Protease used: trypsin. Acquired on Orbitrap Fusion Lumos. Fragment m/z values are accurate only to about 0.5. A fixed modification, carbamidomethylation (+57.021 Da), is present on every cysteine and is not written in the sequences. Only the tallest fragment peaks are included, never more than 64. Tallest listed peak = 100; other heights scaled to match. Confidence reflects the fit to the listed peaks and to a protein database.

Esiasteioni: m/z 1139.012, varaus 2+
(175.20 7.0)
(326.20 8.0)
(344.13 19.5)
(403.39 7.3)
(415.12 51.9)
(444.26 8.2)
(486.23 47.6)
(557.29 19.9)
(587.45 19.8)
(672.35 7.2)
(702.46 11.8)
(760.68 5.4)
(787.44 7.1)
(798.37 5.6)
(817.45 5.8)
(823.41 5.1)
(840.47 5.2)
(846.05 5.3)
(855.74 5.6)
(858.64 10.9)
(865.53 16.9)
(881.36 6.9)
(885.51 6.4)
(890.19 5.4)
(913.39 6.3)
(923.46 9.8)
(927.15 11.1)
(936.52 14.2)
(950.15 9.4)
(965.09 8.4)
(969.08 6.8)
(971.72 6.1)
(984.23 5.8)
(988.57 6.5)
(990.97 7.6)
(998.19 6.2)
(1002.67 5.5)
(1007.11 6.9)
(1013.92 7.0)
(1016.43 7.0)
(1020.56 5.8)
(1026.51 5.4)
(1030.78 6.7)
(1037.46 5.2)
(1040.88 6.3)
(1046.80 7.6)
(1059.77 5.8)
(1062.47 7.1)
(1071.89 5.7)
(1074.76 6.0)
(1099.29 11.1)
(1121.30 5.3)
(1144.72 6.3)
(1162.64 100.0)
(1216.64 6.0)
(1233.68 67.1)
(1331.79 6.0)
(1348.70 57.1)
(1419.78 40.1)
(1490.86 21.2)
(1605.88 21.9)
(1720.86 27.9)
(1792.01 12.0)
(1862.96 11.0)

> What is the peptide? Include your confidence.
(ac)-ATEAAADDAADAPEAYDALLDR
Chance of being right: 99%

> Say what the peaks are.
175.20 is y1+, 326.20 is b3-H2O+, 344.13 is b3+, 403.39 is y3+, 415.12 is b4+, 486.23 is b5+, 557.29 is b6+, 587.45 is y5+, 672.35 is b7+, 702.46 is y6+, 787.44 is b8+, 840.47 is b9-H2O+, 865.53 is y7+, 936.52 is y8+, 1016.43 is a11+, 1026.51 is b11-H2O+, 1144.72 is y10-H2O+, 1162.64 is y10+, 1216.64 is y11-NH3+, 1233.68 is y11+, 1331.79 is y12-NH3+, 1348.70 is y12+, 1419.78 is y13+, 1490.86 is y14+, 1605.88 is y15+, 1720.86 is y16+, 1792.01 is y17+, 1862.96 is y18+

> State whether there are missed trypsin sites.
None present.

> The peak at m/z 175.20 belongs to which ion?
At m/z 175.20 the ion is y1+, which denotes the last residue (R), charge 1+.

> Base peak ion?
That's y10+ at m/z 1162.64, in other words the last 10 residues (PEAYDALLDR), charge 1+.

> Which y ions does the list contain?
y1, y3, y5, y6, y7, y8, y10, y11, y12, y13, y14, y15, y16, y17 and y18.